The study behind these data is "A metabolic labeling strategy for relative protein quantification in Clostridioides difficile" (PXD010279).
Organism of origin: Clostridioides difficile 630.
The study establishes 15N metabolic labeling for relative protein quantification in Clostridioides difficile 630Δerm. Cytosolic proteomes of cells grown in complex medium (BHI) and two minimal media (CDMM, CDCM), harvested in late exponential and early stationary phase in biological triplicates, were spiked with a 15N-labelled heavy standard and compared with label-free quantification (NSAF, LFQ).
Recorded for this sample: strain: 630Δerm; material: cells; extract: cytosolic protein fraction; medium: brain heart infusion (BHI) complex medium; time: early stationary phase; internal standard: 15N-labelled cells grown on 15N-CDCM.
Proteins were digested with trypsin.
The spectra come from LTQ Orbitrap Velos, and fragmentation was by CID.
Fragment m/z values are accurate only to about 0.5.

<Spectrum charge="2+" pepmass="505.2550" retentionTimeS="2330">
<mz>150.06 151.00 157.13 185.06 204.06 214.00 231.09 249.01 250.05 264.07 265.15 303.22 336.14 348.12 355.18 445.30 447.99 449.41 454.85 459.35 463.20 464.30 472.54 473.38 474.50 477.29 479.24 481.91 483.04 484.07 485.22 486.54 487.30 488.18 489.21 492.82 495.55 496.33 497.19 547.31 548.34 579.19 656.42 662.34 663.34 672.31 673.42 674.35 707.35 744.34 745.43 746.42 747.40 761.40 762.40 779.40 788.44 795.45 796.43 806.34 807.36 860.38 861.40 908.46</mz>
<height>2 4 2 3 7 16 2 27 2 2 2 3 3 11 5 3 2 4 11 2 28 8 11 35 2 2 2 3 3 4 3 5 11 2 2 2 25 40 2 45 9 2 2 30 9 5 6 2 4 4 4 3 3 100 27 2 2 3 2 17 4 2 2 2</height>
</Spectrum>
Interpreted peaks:
* 204.06 = y2
* 303.22 = y3
* 547.31 = y5
* 662.34 = y6
* 761.40 = y7
* 454.85 = y8^2+
* 249.01 = b2
* 348.12 = b3
* 463.20 = b4
* 707.35 = b6
* 806.34 = b7
* 744.34 = y7-17
* 231.09 = b2-18
* 496.33 = precursor-18^2+
* 464.30 = b4 13C
* 548.34 = y5 13C
* 663.34 = y6 13C
* 762.40 = y7 13C
* 807.36 = b7 13C
Shortlist:
  TM(+15.99)VDPFVGK	confident, 99%
Formula: C45H72N10O14S
Theoretical neutral mass: 1008.4950 Da
Error: +0.4 ppm
Matched intensity: 65%
Bond coverage: 6 of 8
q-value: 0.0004
Protein's organism: Clostridioides difficile
Precursor neutral mass: 1008.495 Da